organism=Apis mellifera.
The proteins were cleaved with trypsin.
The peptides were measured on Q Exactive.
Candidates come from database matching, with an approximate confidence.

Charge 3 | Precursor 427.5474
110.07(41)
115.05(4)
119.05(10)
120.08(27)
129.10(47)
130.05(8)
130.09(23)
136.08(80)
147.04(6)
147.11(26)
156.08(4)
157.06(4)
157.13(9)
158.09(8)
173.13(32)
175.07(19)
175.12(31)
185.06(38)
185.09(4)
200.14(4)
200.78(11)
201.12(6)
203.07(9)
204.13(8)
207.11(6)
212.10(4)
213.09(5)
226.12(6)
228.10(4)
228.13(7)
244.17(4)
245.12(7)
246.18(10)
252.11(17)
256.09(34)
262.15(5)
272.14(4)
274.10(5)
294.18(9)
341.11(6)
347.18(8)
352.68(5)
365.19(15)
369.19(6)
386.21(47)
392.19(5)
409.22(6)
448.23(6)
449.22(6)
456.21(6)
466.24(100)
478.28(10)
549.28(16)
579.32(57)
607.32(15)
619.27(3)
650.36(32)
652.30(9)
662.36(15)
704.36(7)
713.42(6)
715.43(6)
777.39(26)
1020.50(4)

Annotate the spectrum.
immonium Y at 136.08, y1-NH3 at 158.09, y1 at 175.12, y2-NH3 at 272.14, y3-NH3 at 369.19, y3 at 386.21, internal-PDKD at 456.21, y4 at 549.28, b5 at 619.27, y5 at 662.36, y6 at 777.39

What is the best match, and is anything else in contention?
YPDKDIYPNR 99%

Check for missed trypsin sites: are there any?
Uncut after K4; total 1.